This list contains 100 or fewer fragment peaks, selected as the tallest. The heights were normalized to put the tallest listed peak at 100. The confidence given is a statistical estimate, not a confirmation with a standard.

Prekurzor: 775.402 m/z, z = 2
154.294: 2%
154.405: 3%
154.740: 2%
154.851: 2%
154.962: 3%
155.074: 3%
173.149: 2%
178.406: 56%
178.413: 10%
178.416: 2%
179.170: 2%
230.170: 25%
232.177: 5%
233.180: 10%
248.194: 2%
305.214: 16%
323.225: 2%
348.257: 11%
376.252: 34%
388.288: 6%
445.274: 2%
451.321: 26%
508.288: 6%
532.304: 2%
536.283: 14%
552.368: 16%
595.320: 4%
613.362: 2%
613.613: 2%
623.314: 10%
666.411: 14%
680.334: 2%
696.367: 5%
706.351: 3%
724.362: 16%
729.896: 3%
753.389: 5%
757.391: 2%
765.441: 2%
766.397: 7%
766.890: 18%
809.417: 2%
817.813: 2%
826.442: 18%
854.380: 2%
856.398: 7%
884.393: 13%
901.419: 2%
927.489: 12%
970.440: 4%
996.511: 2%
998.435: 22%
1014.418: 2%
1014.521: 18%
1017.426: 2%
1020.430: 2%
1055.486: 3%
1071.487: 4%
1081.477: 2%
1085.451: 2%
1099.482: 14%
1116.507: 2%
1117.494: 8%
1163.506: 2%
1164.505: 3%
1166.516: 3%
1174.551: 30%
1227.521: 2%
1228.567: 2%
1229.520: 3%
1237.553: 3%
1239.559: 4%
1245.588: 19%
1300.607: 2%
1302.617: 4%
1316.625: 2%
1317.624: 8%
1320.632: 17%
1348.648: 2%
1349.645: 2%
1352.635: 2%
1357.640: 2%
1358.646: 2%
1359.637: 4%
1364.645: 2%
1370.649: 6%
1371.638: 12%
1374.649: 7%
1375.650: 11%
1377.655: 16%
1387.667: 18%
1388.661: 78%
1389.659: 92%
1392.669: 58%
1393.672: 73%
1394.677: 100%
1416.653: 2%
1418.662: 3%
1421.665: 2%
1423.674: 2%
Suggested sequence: (tmtpro)-AC(cam)STC(cam)NTK(tmtpro), 99%
Elemental formula: C50[13C]14H110N14[15N]4O21S2
Theoretical neutral mass: 1548.7885 Da
Share of listed intensity explained: 32%
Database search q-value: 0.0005
Source protein: LIM and senescent cell antigen-like-containing domain protein 1 (LIMS1, P48059)
Residues: 277-284
Neutral mass: 1548.789 Da
Order not shown by the fragments: none
Assigned peaks: cleaved tag (305.21), a1 (348.26), b1 (376.25), y1 (451.32), a2 (508.29), b2 (536.28), y2 (552.37), a3 (595.32), b3 (623.31), y3 (666.41), a4 (696.37), b4-H2O (706.35), b4 (724.36), prec-H2O^2+ (766.40), prec-NH3^2+ (766.89), y4-NH3 (809.42), y4 (826.44), a5 (856.40), b5 (884.39), y5 (927.49), a6 (970.44), y6-H2O (996.51), b6 (998.44), y6 (1014.52), a7 (1071.49), b7-H2O (1081.48), b7 (1099.48), y7 (1174.55)

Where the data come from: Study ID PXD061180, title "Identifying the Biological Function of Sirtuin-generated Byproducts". Organism of origin: Homo sapiens. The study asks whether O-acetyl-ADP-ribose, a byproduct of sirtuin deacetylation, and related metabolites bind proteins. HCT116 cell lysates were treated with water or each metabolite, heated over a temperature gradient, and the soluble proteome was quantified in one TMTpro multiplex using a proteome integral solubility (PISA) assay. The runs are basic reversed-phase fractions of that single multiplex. Sample conditions: strain: HCT116; material: cell lysate; extract: soluble fraction after 48-58 °C heat gradient; multiplexed treatments: water control, O-acetyl-ADP-ribose, ADP-ribose, nicotinamide, NAD, AMP (1 mM each). Cleaved with trypsin. For these measurements the instrument was Orbitrap Fusion Lumos and fragmentation was done by HCD.